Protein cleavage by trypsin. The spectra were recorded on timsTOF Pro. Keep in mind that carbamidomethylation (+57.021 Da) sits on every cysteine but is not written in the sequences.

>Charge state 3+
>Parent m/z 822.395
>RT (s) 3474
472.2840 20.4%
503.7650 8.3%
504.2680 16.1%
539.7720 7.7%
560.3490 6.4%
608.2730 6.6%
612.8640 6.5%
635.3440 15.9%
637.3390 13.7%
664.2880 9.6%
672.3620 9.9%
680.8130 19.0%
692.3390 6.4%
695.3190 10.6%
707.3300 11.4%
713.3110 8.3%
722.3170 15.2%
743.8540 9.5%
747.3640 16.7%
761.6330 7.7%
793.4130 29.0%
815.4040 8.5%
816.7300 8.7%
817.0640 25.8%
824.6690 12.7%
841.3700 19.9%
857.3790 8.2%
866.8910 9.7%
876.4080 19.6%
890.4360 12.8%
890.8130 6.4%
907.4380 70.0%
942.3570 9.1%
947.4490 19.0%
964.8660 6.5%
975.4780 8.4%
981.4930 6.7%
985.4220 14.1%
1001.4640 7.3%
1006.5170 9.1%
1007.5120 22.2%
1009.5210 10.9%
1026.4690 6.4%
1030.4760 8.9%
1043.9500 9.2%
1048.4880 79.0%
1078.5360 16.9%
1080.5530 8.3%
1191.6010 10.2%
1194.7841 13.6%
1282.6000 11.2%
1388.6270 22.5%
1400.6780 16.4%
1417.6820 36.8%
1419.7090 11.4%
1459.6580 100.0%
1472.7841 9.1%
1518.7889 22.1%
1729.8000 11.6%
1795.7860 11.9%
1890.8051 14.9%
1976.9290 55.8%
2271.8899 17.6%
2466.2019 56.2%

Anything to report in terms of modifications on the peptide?
None to report.

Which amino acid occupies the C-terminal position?
Arginine, R.

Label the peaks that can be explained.
472.2840 (y4), 503.7650 (y9(2+)), 635.3440 (y5), 747.3640 (b7), 793.4130 (y7), 816.7300 (p-17(3+)), 876.4080 (b8), 890.4360 (y8-17), 907.4380 (y8), 947.4490 (b9), 1006.5170 (y9), 1030.4760 (b10-18), 1048.4880 (b10), 1191.6010 (y11), 1388.6270 (b13), 1400.6780 (y13-17), 1417.6820 (y13), 1459.6580 (b14), 1729.8000 (b17)

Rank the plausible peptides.
KDGEAFVEATPENAVNGTYPLSR 99%